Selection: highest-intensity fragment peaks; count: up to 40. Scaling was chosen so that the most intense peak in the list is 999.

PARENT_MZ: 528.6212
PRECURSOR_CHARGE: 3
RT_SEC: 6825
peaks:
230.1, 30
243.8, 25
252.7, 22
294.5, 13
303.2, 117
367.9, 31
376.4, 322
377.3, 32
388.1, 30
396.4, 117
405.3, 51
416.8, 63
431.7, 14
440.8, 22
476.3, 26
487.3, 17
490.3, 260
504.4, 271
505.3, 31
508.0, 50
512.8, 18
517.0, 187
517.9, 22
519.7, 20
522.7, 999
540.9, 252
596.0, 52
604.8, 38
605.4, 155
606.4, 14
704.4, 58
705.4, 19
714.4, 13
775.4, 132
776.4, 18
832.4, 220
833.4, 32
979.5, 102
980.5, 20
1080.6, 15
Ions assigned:
| m/z | ion |
|---|---|
| 376.4 | y1 +K[TMT6plex] |
| 504.4 | y2 +Q |
| 252.7 | y2^2+ |
| 605.4 | y3 +T |
| 303.2 | y3^2+ |
| 405.3 | y5^2+ +GF |
| 440.8 | y6^2+ +A |
| 476.3 | b2 +[TMT6plex]-DM |
| 704.4 | b4 +DI |
| 775.4 | b5 +A |
| 832.4 | b6 +G |
| 416.8 | b6^2+ |
| 979.5 | b7 +F |
| 490.3 | b7^2+ |
| 1080.6 | b8 +T |
| 540.9 | b8^2+ |
| 604.8 | b9^2+ +Q |
| 396.4 | y5-H2O^2+ |
| 596.0 | b9-H2O^2+ |
| 522.7 | precursor-H2O^3+ |
| 377.3 | y1 isotope |
| 505.3 | y2 isotope |
| 606.4 | y3 isotope |
| 705.4 | b4 isotope |
| 776.4 | b5 isotope |
| 833.4 | b6 isotope |
| 980.5 | b7 isotope |
Plausible peptides: {"[TMT6plex]-DMDIAGFTQK[TMT6plex]": 0.99}
Elemental formula: C64[13C]8H116N14[15N]2O21S
Monoisotopic mass: 1582.8431 Da
Error: -0.8 ppm
Share of listed intensity explained: 88%
Bond coverage: 7 of 9
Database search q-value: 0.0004
Source protein: Unconventional myosin-XVIIIa (MYO18A, Q92614)
Residues: 1506-1515
Order taken from the database: D1-M2, D3-I4

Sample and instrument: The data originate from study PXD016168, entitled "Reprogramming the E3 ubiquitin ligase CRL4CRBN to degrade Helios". Sample organism: Homo sapiens. Experimental condition: run type: fraction series; strain: Jurkat; material: cells; health: T-cell acute lymphoblastic leukemia cell line; time: 4 hours; tmt channels: vehicle (DMSO) x3, ALV1 1 µM, ALV2 1 µM; fraction: 22. Digest: trypsin. Data were collected with CID fragmentation on Orbitrap Fusion Lumos. Expect fragment mass errors of up to 0.5 m/z.